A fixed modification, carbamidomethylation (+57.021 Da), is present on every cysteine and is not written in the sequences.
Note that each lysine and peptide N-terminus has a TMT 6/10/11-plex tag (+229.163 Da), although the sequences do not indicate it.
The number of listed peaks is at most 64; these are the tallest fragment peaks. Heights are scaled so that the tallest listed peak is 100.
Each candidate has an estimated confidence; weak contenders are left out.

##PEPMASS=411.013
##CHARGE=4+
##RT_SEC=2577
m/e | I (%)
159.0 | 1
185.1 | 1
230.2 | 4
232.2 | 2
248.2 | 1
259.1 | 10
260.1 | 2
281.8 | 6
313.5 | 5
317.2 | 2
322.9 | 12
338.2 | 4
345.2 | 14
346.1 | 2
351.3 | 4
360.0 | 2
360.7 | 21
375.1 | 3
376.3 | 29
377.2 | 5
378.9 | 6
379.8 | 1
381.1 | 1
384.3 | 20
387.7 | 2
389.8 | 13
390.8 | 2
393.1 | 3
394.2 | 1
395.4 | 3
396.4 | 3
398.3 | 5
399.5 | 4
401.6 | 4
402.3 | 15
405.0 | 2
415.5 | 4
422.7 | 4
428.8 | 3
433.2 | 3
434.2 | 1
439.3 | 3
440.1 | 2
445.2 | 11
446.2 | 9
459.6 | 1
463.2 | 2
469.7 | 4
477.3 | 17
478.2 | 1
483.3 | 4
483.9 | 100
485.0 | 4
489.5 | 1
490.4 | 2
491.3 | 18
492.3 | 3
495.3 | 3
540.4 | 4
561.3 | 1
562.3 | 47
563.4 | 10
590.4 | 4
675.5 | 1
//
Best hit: LKEHIADK
Reliability: 0.95
Theoretical neutral mass: 1640.0230 Da
Cleavages seen: 4 of 7
Species: Homo sapiens
Order taken from the database: L1-H4
Marked peaks:
b4++	483.9
y3	562.3
y1	376.3
b5+++	360.7
b6+++	384.3
y2	491.3
b4+++	322.9
y3 isotope	563.4
y1 isotope	377.2
b5++	540.4
y4++	338.2
y2 isotope	492.3

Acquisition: Sample from Homo sapiens. The sample: fraction: 17. The digest was prepared with trypsin. These are CID spectra acquired on Orbitrap Fusion Lumos. Fragment m/z values are accurate only to about 0.5.